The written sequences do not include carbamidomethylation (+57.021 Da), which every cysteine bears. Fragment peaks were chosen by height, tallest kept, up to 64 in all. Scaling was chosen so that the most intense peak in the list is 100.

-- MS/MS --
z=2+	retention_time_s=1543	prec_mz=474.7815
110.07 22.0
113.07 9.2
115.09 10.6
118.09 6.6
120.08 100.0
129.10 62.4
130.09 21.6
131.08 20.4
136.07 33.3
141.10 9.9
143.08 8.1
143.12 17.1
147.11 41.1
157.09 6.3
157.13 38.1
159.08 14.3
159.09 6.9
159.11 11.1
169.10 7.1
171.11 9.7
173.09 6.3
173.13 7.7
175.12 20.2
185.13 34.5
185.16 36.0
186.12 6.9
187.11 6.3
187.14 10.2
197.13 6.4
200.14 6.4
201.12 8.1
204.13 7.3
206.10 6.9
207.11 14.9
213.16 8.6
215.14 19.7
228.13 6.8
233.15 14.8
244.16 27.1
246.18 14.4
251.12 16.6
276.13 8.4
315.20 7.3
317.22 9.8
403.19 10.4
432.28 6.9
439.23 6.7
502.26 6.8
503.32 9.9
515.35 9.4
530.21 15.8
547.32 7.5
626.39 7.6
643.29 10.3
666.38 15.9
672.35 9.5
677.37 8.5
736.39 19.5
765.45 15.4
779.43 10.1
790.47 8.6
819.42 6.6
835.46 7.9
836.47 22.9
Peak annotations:
  147.11 y1 +K
  246.18 y2 +V
  317.22 y3 +A
  515.35 y5 +VV
  790.47 y7 +FQ
  159.08 b2 +GT
  129.10 y1-H2O
  130.09 y1-NH3
  626.39 y6-NH3
  131.08 a2
  120.08 imm. F
Matches: {"GTFQVVAVK": "confident, 98%"}
PTMs: none; Formula: C44H73N11O12; Calculated mass: 947.5440 Da; Error: +4.7 ppm; Intensity explained: 31%; Bonds covered: 5 of 8; Measured neutral mass: 947.548 Da

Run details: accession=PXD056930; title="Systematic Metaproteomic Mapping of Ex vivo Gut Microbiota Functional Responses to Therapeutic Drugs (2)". The sample: organism: human gut metagenome; material: feces (ex vivo cultured gut microbiota). Proteolysis was carried out with trypsin. How were the spectra acquired? On Orbitrap Exploris 480, using HCD.